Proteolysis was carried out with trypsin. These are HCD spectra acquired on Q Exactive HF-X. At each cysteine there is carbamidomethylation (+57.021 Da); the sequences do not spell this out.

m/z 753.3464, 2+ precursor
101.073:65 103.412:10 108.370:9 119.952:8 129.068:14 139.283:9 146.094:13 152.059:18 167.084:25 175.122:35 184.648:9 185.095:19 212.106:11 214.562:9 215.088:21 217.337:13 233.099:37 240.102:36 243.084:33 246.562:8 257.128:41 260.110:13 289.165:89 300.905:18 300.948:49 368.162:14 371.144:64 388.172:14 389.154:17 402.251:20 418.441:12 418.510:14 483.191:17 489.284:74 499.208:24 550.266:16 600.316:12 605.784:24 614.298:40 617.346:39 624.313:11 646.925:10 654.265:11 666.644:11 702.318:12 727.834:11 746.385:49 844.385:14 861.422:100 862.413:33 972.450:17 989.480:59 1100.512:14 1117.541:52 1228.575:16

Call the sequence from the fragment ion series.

A neutral mass of 1504.678 Da follows from the precursor at m/z 753.3464 with charge 2+.

y ladder as read from the C-terminus, with water plus a proton (19.018) as the base:
y1 175.122: +156.104 = R
y2 289.165: +114.043 = N
y3 402.251: +113.086 = L/I
y4 489.284: +87.033 = S
y5 617.346: +128.062 = Q
y6 746.385: +129.039 = E
y7 861.422: +115.037 = D
y8 989.480: +128.058 = Q
y9 1117.541: +128.061 = Q
Remaining mass between the last y ion and MH+: 388.14 = a gap (residues unknown)

Together the steps give [388.14 Da]QQDEQSLNR, with each open stretch written as its mass. Any L could be I.

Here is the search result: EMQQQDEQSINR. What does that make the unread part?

- EMQ: calculated 388.142, observed 388.14
Calculated mass 1504.658 Da; observed 1504.678 Da.

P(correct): 0.99
Fragment annotation: imm Q (101.073), y1 (175.122), a2 (233.099), b2-H2O (243.084), internal QQ (257.128), internal MQ (260.110), y2 (289.165), b3-H2O (371.144), internal MQQ (388.172), b3 (389.154), y3 (402.251), y4 (489.284), b4-H2O (499.208), y9-H2O^2+ (550.266), y5-NH3 (600.316), y10-H2O^2+ (614.298), y5 (617.346), y6 (746.385), y7-NH3 (844.385), y7 (861.422), y8-NH3 (972.450), y8 (989.480), y9-NH3 (1100.512), y9 (1117.541), y10-NH3 (1228.575)